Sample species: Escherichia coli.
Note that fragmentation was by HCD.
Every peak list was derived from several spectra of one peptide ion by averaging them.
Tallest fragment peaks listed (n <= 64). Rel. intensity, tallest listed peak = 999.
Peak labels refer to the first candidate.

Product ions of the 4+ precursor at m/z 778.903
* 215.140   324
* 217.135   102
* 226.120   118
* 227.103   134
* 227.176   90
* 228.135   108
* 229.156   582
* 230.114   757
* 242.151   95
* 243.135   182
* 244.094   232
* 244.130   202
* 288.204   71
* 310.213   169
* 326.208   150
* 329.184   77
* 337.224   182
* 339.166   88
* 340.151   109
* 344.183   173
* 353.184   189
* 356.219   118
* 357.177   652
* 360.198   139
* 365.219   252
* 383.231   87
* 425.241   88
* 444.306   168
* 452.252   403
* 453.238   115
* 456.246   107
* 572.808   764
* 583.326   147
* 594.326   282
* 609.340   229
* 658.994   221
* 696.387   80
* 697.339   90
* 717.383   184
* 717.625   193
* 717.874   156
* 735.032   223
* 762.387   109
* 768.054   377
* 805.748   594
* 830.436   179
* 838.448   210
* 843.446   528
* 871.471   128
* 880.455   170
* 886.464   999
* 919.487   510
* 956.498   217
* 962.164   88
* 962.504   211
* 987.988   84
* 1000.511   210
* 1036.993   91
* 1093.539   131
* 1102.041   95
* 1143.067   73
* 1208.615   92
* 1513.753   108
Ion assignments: y(22)+++ = 886.464; y(9)++ = 572.808; b(3) = 357.177; y(20)+++ = 805.748; y(21)+++ = 843.446; y(23)+++ = 919.487; y(19)+++ = 768.054; int. EI-CO = 215.140; int. DQ = 244.094; y(18)+++ = 735.032; y(16)+++ = 658.994; y(24)+++ 13C = 962.504; y(25)+++ = 1000.511; int. EI = 243.135; y(13)++ = 830.436; y(3) = 444.306; y(18)-NH3++ = 1093.539; int. EIL = 356.219; b(3)-NH3 = 340.151; int. QV = 228.135; b(4) = 456.246; y(18)++ = 1102.041; y(17)-NH3++ = 1036.993; int. IL = 227.176; y(17)+++ = 697.339; y(24)+++ = 962.164; b(3)-H2O = 339.166; y(16)++ = 987.988; y(5) = 696.387; a(3) = 329.184; y(19)-NH3++ = 1143.067
Possible sequences:
- LDQVEILVLDEADRMLDMGFIHDIRR (99%)
Theoretical neutral mass: 3111.5845 Da
Matched intensity: 56%
Bonds covered: 14 of 25
Order not shown by the fragments: E11-D13, R14-D17, M18-I21, H22-D23, I24-R26